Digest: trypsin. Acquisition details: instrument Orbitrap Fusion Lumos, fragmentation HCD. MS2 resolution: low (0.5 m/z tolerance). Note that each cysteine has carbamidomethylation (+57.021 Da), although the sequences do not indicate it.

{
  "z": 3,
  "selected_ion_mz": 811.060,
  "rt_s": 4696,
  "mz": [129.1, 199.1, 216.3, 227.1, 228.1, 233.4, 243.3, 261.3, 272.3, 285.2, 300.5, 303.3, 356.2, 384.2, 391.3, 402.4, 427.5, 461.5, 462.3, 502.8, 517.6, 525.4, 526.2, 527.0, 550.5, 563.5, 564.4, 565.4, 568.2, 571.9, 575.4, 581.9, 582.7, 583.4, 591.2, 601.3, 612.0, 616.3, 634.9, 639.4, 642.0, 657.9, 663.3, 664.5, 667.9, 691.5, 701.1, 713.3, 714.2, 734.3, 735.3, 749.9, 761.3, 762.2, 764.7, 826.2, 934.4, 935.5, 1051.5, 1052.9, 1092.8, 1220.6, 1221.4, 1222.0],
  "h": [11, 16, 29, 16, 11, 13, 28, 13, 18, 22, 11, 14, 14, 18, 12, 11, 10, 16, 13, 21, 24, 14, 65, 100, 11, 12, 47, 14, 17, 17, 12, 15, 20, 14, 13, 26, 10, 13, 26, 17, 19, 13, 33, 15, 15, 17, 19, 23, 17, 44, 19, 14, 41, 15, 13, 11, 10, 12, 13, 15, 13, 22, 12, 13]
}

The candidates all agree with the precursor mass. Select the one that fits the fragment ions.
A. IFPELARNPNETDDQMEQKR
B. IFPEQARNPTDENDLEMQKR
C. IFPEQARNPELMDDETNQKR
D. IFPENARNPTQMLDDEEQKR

Choose B, IFPEQARNPTDENDLEMQKR.

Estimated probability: 0.98
Identified fragments: [(216.3, "y3++"), (261.3, "b2"), (285.2, "y2-H2O"), (303.3, "y2"), (581.9, "y9++"), (639.4, "y10++"), (691.5, "y5 or b12-NH3++"), (935.5, "b16++")]